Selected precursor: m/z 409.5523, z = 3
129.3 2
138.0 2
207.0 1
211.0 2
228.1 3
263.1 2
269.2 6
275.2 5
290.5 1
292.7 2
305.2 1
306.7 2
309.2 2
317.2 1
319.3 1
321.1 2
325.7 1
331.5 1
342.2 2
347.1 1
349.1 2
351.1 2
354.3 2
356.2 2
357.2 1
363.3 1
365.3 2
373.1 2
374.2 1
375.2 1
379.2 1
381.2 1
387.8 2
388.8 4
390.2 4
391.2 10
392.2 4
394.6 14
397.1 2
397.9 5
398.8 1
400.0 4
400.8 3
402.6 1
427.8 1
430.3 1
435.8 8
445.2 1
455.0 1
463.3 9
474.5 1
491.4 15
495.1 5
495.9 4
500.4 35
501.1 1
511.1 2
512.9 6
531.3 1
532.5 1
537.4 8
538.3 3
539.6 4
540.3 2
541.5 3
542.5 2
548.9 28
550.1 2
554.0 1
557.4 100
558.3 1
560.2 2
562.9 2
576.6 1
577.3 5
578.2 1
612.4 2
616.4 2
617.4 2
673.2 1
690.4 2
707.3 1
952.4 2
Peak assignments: y2 (275.2), y3 (390.2), y4 (537.4), y4++ (269.2), y7++ (435.8), y8++ (500.4), y9++ (557.4), b2 (228.1), b5 (577.3), b6 (690.4), b8 (952.4), y8-H2O++ (491.4), b5-NH3 (560.2), y4 isotope (538.3), b5 isotope (578.2)
Potential peptides:
#1 INEYGIFDKK (secure)
Modifications: none
Formula: C57H87N13O17
Error: +0.6 ppm
Share of listed intensity explained: 52%
Backbone bonds with an ion: 7 of 9
Observed mass: 1225.635 Da

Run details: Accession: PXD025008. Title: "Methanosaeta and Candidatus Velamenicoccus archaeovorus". Sample conditions: run type: fraction series; organism: Methanosaeta and Candidatus Velamenicoccus archaeovorus (enrichment culture); material: cells; medium: methanogenic medium with limonene as carbon source; extract: 10 000 S pellet (10kS cells); fraction: gel slice 01. Proteolysis was carried out with trypsin. Instrument: LTQ Orbitrap Velos, CID. Fragment m/z values are accurate only to about 0.5.